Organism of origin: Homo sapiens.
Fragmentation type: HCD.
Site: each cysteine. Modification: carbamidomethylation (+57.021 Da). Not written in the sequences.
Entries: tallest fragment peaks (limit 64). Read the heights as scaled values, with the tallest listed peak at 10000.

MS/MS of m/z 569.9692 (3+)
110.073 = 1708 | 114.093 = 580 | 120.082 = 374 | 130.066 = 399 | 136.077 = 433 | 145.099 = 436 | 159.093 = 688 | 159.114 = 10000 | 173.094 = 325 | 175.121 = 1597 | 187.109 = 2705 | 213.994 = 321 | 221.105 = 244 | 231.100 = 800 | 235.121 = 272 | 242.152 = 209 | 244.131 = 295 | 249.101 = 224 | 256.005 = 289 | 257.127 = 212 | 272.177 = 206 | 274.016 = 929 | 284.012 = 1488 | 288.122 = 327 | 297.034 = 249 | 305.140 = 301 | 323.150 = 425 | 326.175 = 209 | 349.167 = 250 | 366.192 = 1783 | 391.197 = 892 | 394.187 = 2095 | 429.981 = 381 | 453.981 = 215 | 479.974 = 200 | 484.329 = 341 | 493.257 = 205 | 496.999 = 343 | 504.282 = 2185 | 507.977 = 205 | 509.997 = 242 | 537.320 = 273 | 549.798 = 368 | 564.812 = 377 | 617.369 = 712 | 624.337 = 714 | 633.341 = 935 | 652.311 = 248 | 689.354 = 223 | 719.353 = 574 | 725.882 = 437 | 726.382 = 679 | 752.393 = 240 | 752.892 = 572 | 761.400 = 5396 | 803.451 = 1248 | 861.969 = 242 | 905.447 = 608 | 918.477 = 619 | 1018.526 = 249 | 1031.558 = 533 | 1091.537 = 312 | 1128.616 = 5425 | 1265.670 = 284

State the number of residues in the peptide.
Number of residues: 15.

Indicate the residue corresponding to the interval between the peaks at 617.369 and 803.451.
The interval measures 186.082 and matches tryptophan (W), residue mass 186.079.

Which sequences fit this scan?
SVAGQHPLDWLLTDR (99%)

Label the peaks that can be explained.
110.073  imm. H
159.093  imm. W
159.114  a2
175.121  y1
187.109  b2
235.121  internal HP
244.131  y4-17^2
257.127  internal AGQ
323.150  internal GQH
326.175  internal PLD
391.197  y3
394.187  internal AGQH
504.282  y4
564.812  y9^2
617.369  y5
624.337  y10-18^2
633.341  y10^2
725.882  y12^2
726.382  y12^2 iso1
752.393  y13-18^2
752.892  y13-17^2
761.400  y13^2
803.451  y6
918.477  y7
1031.558  y8
1091.537  b10
1128.616  y9
1265.670  y10

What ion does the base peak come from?
The m/z 159.114 peak is a2, meaning the first 2 residues (SV), charge 1+, minus CO.

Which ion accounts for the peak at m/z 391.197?
m/z 391.197 corresponds to y3, i.e. the last 3 residues (TDR), charge 1+.